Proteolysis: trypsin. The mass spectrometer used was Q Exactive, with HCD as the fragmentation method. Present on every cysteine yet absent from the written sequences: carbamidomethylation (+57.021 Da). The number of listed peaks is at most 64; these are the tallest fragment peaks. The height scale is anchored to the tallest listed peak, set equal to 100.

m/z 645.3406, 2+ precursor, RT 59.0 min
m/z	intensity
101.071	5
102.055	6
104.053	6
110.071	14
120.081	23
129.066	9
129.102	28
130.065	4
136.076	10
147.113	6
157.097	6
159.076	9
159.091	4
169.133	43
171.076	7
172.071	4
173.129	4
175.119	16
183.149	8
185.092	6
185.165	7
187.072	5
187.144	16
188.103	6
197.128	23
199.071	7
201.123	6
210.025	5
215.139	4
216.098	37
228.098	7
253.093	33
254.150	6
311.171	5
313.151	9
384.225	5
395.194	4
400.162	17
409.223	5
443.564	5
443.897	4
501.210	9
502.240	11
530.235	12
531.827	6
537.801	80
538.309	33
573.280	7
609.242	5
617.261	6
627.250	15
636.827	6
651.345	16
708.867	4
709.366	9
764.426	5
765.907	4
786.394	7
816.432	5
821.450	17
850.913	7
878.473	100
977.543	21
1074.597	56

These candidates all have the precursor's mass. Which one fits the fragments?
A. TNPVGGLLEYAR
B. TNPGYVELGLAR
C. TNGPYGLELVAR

A, which is TNPVGGLLEYAR.

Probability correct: 90%
Annotated peaks: 878.473 y8+ | 537.801 y10++ | 1074.597 y10+ | 169.133 internal PV-CO | 216.098 b2+ | 129.102 internal VG-CO | 197.128 internal PV | 977.543 y9+ | 821.450 y7+ | 651.345 y5+ | 175.119 y1+ | 136.076 imm Y | 313.151 b3+ | 199.071 b2-NH3+ | 157.097 internal VG | 254.150 internal PVG | 636.827 prec-NH3++ | 188.103 a2+ | 102.055 imm E | 311.171 internal NPV | 409.223 y3+ | 764.426 y6+ | 395.194 b4-NH3+